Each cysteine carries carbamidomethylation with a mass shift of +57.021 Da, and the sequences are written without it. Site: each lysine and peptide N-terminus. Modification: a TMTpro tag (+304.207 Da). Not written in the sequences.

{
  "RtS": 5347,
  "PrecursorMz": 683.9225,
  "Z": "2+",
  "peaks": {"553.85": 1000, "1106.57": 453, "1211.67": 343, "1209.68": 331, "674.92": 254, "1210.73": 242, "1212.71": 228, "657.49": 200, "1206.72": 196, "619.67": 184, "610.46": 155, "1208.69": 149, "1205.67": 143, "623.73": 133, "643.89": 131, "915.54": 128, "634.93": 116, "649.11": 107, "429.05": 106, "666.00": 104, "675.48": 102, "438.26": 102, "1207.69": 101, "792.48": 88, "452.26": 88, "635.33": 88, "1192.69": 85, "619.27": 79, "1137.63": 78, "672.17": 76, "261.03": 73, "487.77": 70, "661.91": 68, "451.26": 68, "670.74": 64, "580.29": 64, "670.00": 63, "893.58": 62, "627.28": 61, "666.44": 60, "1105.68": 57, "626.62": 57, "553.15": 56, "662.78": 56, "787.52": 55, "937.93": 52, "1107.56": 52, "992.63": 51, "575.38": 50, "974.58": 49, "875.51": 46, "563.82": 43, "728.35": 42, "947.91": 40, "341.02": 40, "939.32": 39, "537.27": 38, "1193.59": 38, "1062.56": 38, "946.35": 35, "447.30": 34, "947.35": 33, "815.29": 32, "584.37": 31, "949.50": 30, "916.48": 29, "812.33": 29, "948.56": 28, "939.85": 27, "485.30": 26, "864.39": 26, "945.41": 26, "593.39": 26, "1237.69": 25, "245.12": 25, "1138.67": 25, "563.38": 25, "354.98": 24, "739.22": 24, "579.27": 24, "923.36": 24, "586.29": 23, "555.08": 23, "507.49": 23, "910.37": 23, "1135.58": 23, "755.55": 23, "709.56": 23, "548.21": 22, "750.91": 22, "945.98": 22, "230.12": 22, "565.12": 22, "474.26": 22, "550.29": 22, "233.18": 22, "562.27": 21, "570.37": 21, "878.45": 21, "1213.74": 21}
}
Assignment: FQLVTVLSR
Est. probability: 90%
PTMs: only the fixed ones
Theoretical neutral mass: 1365.8305 Da
Precursor error: -0.0 ppm
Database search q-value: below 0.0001
Peak assignments:
y2-NH3+	245.12
b1+	452.26
y4+	474.26
b2-H2O+	562.27
b2-NH3+	563.38
y5+	575.38
b2+	580.29
y6-NH3+	657.49
prec-H2O++	674.92
y7+	787.52
b4+	792.48
b5-H2O+	875.51
b5+	893.58
y8+	915.54
y8+ 13C	916.48
b6-H2O+	974.58
b6+	992.63
b7+	1105.68
b8+	1192.69
b8+ 13C	1193.59

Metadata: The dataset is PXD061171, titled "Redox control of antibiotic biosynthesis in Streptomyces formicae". The specimen is from Streptomyces formicae. Experimental condition: material: whole-cell biomass; medium: SFM agar; time: 5 days growth. Digestion enzyme: trypsin. MS instrument: Orbitrap Eclipse | fragmentation: CID. Expect fragment mass errors of up to 0.5 m/z.